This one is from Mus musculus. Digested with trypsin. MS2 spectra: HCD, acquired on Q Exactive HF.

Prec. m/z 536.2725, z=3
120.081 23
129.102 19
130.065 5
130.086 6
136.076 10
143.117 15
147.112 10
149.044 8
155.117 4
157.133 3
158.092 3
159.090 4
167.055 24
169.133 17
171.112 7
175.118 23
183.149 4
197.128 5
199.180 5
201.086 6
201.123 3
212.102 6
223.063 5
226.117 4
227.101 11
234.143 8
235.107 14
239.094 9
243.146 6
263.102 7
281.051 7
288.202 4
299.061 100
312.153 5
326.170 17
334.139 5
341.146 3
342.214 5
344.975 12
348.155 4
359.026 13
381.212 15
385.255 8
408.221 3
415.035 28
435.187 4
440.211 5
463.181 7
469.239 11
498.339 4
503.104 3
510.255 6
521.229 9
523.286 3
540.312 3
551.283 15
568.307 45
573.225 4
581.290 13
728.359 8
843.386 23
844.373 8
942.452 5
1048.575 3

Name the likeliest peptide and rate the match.
KNPEVPVN[Deamidated]FAEFSK
Confidence in the match: 99%
Other possibilities: -

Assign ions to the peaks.
120.081 (imm. F); 129.102 (y1-H2O); 130.086 (y1-NH3); 147.112 (y1); 226.117 (b2-NH3); 234.143 (y2); 243.146 (b2); 312.153 (int PVN[Deamidated]); 326.170 (int PEV); 334.139 (int N[Deamidated]FA); 341.146 (int NPE); 348.155 (int FAE); 381.212 (y3); 435.187 (int AEFS); 440.211 (int NPEV); 463.181 (int N[Deamidated]FAE); 469.239 (b4); 510.255 (y4); 540.312 (a5); 551.283 (b5-NH3); 568.307 (b5); 581.290 (y5); 728.359 (y6); 843.386 (y7); 942.452 (y8)

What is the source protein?
High mobility group protein B3 (Hmgb3, O54879), residues 30 to 43.